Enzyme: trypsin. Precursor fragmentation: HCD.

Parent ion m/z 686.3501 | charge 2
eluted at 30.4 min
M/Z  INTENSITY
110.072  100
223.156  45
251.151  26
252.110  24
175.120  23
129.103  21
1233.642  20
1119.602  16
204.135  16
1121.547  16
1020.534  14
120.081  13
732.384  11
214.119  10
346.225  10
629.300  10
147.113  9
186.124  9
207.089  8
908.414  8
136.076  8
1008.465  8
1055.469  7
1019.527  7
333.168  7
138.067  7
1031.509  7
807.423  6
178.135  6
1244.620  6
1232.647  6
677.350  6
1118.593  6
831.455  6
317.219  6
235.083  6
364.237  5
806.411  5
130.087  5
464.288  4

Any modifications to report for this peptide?
No, none.

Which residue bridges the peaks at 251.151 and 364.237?
Peak-to-peak difference 113.086; matches leucine or isoleucine (L/I), residue mass 113.084.

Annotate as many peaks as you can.
147.113 y1 +K | 204.135 y2 +G | 317.219 y3 +I | 464.288 y4 +F | 1008.465 y9 | 1121.547 y10 +I | 251.151 b2 +HI | 364.237 b3 +I | 908.414 b8 | 1055.469 b9 +F | 129.103 y1-H2O | 130.087 y1-NH3 | 186.124 y2-H2O | 346.225 b3-H2O | 223.156 a2 | 677.350 precursor-H2O^2 | 110.072 Imm-H | 120.081 Imm-F

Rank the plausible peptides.
- HIIGENDEFIGK | 99%

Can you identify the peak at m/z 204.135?
m/z 204.135 corresponds to y2, i.e. the last 2 residues (GK), charge 1+.

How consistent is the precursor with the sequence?
Calc. m/z 686.3488, error +1.9 ppm.

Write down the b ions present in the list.
b2, b3, b8 and b9.